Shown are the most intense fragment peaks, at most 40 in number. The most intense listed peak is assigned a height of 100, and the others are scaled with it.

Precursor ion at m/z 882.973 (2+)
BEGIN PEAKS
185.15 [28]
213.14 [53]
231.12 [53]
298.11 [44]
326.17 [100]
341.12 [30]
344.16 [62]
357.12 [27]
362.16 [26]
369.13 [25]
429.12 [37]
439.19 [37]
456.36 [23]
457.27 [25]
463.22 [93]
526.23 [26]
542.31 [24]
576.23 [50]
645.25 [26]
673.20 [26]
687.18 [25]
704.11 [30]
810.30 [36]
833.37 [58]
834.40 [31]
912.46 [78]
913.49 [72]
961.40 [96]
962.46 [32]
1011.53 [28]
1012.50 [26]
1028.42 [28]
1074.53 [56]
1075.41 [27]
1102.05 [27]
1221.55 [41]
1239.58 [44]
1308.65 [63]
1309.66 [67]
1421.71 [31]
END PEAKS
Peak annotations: 326.17 b3-18; 961.40 y9; 463.22 y5; 1308.65 y12; 344.16 b3; 833.37 y8; 1074.53 y10; 231.12 b2; 576.23 y6; 1221.55 y11; 439.19 b4-18; 962.46 y9 isotope; 834.40 y8 isotope; 1421.71 y13; 1075.41 y10 isotope; 526.23 b5-18; 673.20 b6-18; 362.16 y4; 457.27 b4
Candidates: {"ETILSFIQEQLTSGAK": "99%"}
Modified residues: none | Monoisotopic mass: 1763.9305 Da | Bonds covered: 10 of 15 | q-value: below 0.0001 | Protein's organism: Trichodesmium erythraeum

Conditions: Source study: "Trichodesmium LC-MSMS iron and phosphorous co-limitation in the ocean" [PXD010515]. organism=Trichodesmium erythraeum IMS101. Recorded for this sample: strain: IMS101. The proteins had been digested by trypsin. Tandem mass spectra were obtained on Orbitrap Fusion. Fragment m/z values are accurate only to about 0.5.